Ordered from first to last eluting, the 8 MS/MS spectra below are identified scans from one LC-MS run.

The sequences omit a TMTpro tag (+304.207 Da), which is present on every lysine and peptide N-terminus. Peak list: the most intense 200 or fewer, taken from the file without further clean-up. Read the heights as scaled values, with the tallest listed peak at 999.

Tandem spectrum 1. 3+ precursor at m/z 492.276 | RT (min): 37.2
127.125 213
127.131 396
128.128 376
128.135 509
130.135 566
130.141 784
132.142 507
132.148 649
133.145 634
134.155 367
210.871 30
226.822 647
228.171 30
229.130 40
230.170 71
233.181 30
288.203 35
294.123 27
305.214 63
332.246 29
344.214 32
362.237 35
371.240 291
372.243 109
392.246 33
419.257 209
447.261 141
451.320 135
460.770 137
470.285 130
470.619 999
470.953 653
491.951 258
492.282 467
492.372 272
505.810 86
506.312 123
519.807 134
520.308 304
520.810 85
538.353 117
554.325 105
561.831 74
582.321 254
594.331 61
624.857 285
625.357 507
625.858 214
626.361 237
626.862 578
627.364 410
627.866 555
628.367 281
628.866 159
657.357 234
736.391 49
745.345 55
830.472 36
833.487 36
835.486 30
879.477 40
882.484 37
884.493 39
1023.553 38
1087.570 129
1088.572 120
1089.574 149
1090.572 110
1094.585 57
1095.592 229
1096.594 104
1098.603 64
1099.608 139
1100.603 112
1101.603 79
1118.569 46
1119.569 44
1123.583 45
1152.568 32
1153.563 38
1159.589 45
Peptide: NYPGNSSK, fairly high
Calculated monoisotopic mass: 1473.8073 Da; Source protein: Putative extracellular serine protease (Bd0376, Q6MQT4); Neutral mass: 1473.806 Da; Stretches of unproven order: P3-G4, N5-S6
Labelled peaks: 451.320 is y1, 538.353 is y2, 419.257 is b1, 582.321 is b2, 736.391 is b4, 554.325 is a2, 305.214 is intact tag, 127.125 is tag reporter, 127.131 is tag reporter, 128.128 is tag reporter, 128.135 is tag reporter, 130.135 is tag reporter, 130.141 is tag reporter, 132.142 is tag reporter, 132.148 is tag reporter, 133.145 is tag reporter, 134.155 is tag reporter

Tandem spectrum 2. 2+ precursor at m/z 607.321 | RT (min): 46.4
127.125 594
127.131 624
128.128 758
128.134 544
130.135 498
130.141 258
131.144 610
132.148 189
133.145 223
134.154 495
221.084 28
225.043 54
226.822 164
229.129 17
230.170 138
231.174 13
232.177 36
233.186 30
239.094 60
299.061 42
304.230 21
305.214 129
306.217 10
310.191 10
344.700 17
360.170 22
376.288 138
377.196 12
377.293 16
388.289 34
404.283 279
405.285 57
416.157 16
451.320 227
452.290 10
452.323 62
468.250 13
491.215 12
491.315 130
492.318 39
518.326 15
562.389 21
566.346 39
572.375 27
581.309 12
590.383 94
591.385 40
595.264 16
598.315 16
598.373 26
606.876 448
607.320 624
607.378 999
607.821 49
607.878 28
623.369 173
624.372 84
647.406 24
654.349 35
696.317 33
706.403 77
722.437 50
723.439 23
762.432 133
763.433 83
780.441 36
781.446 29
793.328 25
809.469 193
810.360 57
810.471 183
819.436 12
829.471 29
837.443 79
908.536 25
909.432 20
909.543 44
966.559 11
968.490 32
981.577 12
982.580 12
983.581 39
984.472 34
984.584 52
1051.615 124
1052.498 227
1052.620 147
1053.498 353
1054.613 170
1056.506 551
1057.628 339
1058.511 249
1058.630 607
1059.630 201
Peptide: VNTSMMAR, fairly high
Calculated monoisotopic mass: 1212.6280 Da; Source protein: Putative secreted protein (Bd2851, Q6MJC9); Neutral mass: 1212.627 Da; Stretches of unproven order: A7-R8
Labelled peaks: 377.196 is y3, 595.264 is y5, 696.317 is y6, 810.360 is y7, 404.283 is b1, 518.326 is b2, 706.403 is b4, 837.443 is b5, 968.490 is b6, 229.129 is y2-NH3, 360.170 is y3-NH3, 491.215 is y4-NH3, 793.328 is y7-NH3, 819.436 is b5-H2O, 376.288 is a1, 598.315 is precursor-H2O^2+, 607.320 is precursor^2+, 305.214 is intact tag, 127.125 is tag reporter, 127.131 is tag reporter, 128.128 is tag reporter, 128.134 is tag reporter, 130.135 is tag reporter, 130.141 is tag reporter, 131.144 is tag reporter, 132.148 is tag reporter, 133.145 is tag reporter, 134.154 is tag reporter, 306.217 is intact tag 13C, 377.293 is a1 13C, 405.285 is b1 13C, 607.821 is precursor^2+ 13C

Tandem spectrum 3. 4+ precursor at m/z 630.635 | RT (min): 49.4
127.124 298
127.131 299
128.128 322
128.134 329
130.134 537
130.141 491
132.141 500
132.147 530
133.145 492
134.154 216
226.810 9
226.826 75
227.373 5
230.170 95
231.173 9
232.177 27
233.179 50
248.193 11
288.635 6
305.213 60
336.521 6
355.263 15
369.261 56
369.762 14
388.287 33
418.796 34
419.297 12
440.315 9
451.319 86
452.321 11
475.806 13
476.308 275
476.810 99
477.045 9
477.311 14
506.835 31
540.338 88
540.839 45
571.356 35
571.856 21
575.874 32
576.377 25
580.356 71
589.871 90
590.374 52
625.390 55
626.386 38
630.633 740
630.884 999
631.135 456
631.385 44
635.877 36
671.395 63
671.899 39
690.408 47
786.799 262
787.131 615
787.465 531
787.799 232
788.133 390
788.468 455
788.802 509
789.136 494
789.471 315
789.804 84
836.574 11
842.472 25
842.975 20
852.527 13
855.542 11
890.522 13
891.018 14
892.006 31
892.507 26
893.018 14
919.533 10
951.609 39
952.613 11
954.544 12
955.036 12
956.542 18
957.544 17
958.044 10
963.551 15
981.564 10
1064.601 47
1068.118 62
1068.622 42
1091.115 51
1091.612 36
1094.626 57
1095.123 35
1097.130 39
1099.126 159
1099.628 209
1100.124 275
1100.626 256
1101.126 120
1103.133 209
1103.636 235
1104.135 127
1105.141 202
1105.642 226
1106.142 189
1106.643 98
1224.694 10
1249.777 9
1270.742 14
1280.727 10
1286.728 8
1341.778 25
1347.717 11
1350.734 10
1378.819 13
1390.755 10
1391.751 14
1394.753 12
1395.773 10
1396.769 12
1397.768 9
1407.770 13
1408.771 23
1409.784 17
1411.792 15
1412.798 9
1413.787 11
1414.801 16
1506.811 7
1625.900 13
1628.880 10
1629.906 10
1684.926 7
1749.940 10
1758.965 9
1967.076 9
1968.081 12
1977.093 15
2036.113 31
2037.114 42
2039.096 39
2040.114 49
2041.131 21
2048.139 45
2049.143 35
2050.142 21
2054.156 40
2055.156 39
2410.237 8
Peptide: KVDQVAEEKEK, high
Calculated monoisotopic mass: 2518.5113 Da; Source protein: Ribosome-recycling factor (frr, P61302); Neutral mass: 2518.511 Da; Stretches of unproven order: none
Labelled peaks: 451.319 is y1, 580.356 is y2, 506.835 is y3^2+, 571.356 is y4^2+, 1270.742 is y5, 635.877 is y5^2+, 1341.778 is y6, 671.395 is y6^2+, 842.472 is y9^2+, 892.006 is y10^2+, 369.261 is b1^2+, 418.796 is b2^2+, 951.609 is b3, 476.308 is b3^2+, 540.338 is b4^2+, 589.871 is b5^2+, 1249.777 is b6, 625.390 is b6^2+, 1378.819 is b7, 690.408 is b10^3+, 630.633 is precursor^4+, 305.213 is intact tag, 127.124 is tag reporter, 127.131 is tag reporter, 128.128 is tag reporter, 128.134 is tag reporter, 130.134 is tag reporter, 130.141 is tag reporter, 132.141 is tag reporter, 132.147 is tag reporter, 133.145 is tag reporter, 134.154 is tag reporter, 369.762 is b1^2+ 13C, 419.297 is b2^2+ 13C, 452.321 is y1 13C, 476.810 is b3^2+ 13C, 477.311 is b3^2+ 13C2, 540.839 is b4^2+ 13C, 571.856 is y4^2+ 13C, 590.374 is b5^2+ 13C, 630.884 is precursor^4+ 13C, 631.135 is precursor^4+ 13C2, 631.385 is precursor^4+ 13C3, 671.899 is y6^2+ 13C, 842.975 is y9^2+ 13C, 892.507 is y10^2+ 13C, 952.613 is b3 13C

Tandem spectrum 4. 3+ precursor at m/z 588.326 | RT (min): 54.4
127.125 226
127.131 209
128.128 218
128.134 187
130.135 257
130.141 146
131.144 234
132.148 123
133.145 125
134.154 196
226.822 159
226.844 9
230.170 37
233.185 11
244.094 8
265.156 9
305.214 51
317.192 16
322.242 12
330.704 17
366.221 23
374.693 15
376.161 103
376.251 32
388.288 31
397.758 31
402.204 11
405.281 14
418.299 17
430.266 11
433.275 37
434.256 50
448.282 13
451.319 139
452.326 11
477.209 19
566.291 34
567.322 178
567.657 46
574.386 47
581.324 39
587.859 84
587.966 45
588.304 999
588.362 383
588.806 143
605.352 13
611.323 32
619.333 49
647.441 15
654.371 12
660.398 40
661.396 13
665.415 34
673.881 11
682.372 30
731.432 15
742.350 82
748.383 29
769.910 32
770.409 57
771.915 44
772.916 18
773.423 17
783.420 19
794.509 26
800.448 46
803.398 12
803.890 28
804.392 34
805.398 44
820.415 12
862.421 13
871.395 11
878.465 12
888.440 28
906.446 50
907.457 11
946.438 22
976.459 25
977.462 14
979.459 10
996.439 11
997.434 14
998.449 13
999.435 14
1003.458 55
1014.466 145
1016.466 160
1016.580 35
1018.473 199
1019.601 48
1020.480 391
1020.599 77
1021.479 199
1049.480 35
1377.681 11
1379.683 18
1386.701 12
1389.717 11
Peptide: QLNAM[+15.9949]GYDVK, fairly high
Calculated monoisotopic mass: 1761.9581 Da; Source protein: Glutathione hydrolase proenzyme (ggt, Q6MHR2); Neutral mass: 1761.956 Da; Stretches of unproven order: L2-N3, G6-Y7, D8-V9
Labelled peaks: 451.319 is y1, 665.415 is y3, 433.275 is b1, 660.398 is b3, 731.432 is b4, 878.465 is b5, 434.256 is y5-H2O^2+, 405.281 is a1, 305.214 is intact tag, 127.125 is tag reporter, 127.131 is tag reporter, 128.128 is tag reporter, 128.134 is tag reporter, 130.135 is tag reporter, 130.141 is tag reporter, 131.144 is tag reporter, 132.148 is tag reporter, 133.145 is tag reporter, 134.154 is tag reporter, 452.326 is y1 13C, 661.396 is b3 13C

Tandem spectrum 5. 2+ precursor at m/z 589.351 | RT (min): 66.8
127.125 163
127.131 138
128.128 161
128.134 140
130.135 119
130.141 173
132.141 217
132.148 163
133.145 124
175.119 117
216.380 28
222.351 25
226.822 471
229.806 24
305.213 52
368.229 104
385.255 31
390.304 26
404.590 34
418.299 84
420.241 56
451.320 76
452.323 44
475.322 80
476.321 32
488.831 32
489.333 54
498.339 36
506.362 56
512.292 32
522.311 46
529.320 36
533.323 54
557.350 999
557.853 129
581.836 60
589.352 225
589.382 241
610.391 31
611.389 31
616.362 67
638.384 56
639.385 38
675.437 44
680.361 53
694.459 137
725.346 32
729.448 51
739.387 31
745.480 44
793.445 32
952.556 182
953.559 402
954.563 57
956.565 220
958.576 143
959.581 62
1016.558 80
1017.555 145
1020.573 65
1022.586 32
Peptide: DIM[+15.9949]LPLR, fairly high; DLM[+15.9949]IPLR, very low
The I/L forms fit the peaks equally well.
Calculated monoisotopic mass: 1176.6861 Da; Neutral mass: 1176.687 Da; Stretches of unproven order: P5-L6
Labelled peaks, assuming the first: 175.119 is y1, 385.255 is y3, 498.339 is y4, 420.241 is b1, 533.323 is b2, 680.361 is b3, 793.445 is b4, 368.229 is y3-NH3, 694.459 is y6-CH4SO, 616.362 is b3-CH4SO, 729.448 is b4-CH4SO, 557.350 is precursor-CH4SO^2+, 589.352 is precursor^2+, 305.213 is intact tag, 127.125 is tag reporter, 127.131 is tag reporter, 128.128 is tag reporter, 128.134 is tag reporter, 130.135 is tag reporter, 130.141 is tag reporter, 132.141 is tag reporter, 132.148 is tag reporter, 133.145 is tag reporter, 557.853 is precursor-CH4SO^2+ 13C

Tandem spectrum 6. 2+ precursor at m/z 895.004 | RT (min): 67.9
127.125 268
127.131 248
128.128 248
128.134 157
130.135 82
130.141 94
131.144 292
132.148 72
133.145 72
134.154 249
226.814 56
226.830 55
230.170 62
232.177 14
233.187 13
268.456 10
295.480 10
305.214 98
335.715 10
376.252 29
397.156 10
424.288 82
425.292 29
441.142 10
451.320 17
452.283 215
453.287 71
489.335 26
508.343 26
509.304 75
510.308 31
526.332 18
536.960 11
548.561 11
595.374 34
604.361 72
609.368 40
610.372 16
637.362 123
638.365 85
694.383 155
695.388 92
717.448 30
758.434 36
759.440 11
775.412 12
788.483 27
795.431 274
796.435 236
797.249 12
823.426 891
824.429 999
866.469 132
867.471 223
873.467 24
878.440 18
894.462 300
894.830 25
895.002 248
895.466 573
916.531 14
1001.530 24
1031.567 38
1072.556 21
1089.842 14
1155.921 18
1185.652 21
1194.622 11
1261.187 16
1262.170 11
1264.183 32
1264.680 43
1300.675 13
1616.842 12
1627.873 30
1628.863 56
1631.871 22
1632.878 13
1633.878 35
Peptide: ALDLAQDYSGK, fairly high
Calculated monoisotopic mass: 1787.9915 Da; Source protein: Probable acyl-CoA dehydrogenase (Bd2924, Q6MJ59); Neutral mass: 1787.993 Da; Stretches of unproven order: none
Labelled peaks: 451.320 is y1, 508.343 is y2, 595.374 is y3, 758.434 is y4, 873.467 is y5, 1001.530 is y6, 1072.556 is y7, 1185.652 is y8, 1300.675 is y9, 376.252 is b1, 489.335 is b2, 604.361 is b3, 717.448 is b4, 788.483 is b5, 916.531 is b6, 1031.567 is b7, 1194.622 is b8, 895.002 is precursor^2+, 305.214 is intact tag, 127.125 is tag reporter, 127.131 is tag reporter, 128.128 is tag reporter, 128.134 is tag reporter, 130.135 is tag reporter, 130.141 is tag reporter, 131.144 is tag reporter, 132.148 is tag reporter, 133.145 is tag reporter, 134.154 is tag reporter, 759.440 is y4 13C

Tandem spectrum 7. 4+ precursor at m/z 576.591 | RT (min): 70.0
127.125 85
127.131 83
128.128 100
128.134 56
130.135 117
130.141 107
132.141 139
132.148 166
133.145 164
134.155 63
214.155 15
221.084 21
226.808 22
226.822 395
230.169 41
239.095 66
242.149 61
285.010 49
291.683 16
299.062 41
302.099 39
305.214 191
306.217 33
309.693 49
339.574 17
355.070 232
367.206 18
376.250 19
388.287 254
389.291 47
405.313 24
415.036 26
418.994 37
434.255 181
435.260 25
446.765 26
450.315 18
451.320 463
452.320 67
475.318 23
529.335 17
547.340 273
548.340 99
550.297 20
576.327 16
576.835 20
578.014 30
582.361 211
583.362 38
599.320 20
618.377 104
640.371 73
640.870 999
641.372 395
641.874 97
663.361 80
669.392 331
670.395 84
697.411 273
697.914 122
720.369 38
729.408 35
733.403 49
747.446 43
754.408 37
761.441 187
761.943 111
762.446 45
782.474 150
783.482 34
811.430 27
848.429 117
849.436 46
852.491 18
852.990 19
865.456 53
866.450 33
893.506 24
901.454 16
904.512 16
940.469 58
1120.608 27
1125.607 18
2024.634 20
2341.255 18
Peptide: EIADDKLQLSMK, high
Calculated monoisotopic mass: 2302.3388 Da; Source protein: PilZ domain-containing protein (Bd2717, Q6MJQ3); Neutral mass: 2302.335 Da; Stretches of unproven order: none
Labelled peaks: 451.320 is y1, 582.361 is y2, 291.683 is y2^2+, 669.392 is y3, 782.474 is y4, 434.255 is b1, 547.340 is b2, 618.377 is b3, 733.403 is b4, 848.429 is b5, 640.870 is b6^2+, 697.411 is b7^2+, 761.441 is b8^2+, 893.506 is y5-NH3, 446.765 is y5-H2O^2+, 852.491 is b10-H2O^2+, 214.155 is int LQ-CO, 242.149 is int LQ, 302.099 is int ADD, 663.361 is int DDK, 305.214 is intact tag, 127.125 is tag reporter, 127.131 is tag reporter, 128.128 is tag reporter, 128.134 is tag reporter, 130.135 is tag reporter, 130.141 is tag reporter, 132.141 is tag reporter, 132.148 is tag reporter, 133.145 is tag reporter, 134.155 is tag reporter, 306.217 is intact tag 13C, 435.260 is b1 13C, 452.320 is y1 13C, 548.340 is b2 13C, 583.362 is y2 13C, 641.372 is b6^2+ 13C, 641.874 is b6^2+ 13C2, 670.395 is y3 13C, 697.914 is b7^2+ 13C, 761.943 is b8^2+ 13C, 762.446 is b8^2+ 13C2, 783.482 is y4 13C, 849.436 is b5 13C, 852.990 is b10-H2O^2+ 13C

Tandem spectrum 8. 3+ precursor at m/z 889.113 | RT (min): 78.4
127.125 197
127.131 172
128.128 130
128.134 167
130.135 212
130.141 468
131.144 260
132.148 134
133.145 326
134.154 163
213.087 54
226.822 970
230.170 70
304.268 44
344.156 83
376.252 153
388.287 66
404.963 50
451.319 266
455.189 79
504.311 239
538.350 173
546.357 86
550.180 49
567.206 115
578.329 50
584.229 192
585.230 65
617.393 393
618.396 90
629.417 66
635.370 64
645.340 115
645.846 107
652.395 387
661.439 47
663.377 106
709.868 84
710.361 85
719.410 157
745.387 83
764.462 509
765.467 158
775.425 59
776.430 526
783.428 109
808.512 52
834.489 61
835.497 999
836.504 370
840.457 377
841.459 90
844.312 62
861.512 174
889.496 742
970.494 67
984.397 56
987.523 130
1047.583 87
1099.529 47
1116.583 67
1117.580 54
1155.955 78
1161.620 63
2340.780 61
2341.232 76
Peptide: AQIFAPDNQEMEFGMNSK, high
Calculated monoisotopic mass: 2664.3173 Da; Source protein: Uncharacterized protein (Bd2322, Q6MKR3); Neutral mass: 2664.317 Da; Stretches of unproven order: P6-D7, Q9-E12
Labelled peaks: 451.319 is y1, 538.350 is y2, 652.395 is y3, 783.428 is y4, 840.457 is y5, 987.523 is y6, 376.252 is b1, 504.311 is b2, 617.393 is b3, 764.462 is b4, 835.497 is b5, 1047.583 is b7, 1161.620 is b8, 635.370 is y3-NH3, 970.494 is y6-NH3, 1099.529 is y7-NH3, 213.087 is int PD, 455.189 is int PDNQ, 584.229 is int PDNQE, 127.125 is tag reporter, 127.131 is tag reporter, 128.128 is tag reporter, 128.134 is tag reporter, 130.135 is tag reporter, 130.141 is tag reporter, 131.144 is tag reporter, 132.148 is tag reporter, 133.145 is tag reporter, 134.154 is tag reporter, 585.230 is int PDNQE 13C, 618.396 is b3 13C, 765.467 is b4 13C, 836.504 is b5 13C, 841.459 is y5 13C

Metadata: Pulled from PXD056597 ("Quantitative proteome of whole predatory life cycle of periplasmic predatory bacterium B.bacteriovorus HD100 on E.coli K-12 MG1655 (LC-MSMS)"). The sample is from Bdellovibrio bacteriovorus HD100. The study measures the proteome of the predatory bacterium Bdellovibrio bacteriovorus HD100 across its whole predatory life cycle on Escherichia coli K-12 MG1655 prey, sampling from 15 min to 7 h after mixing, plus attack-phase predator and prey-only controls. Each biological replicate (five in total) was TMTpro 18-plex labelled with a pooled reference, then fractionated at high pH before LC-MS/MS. Sample conditions: strain: HD100 and K-12 MG1655; material: cell pellet; genotype: wild type; medium: Ca/HEPES buffer. Enzyme used for proteolysis: trypsin. MS instrument: Orbitrap Fusion Lumos.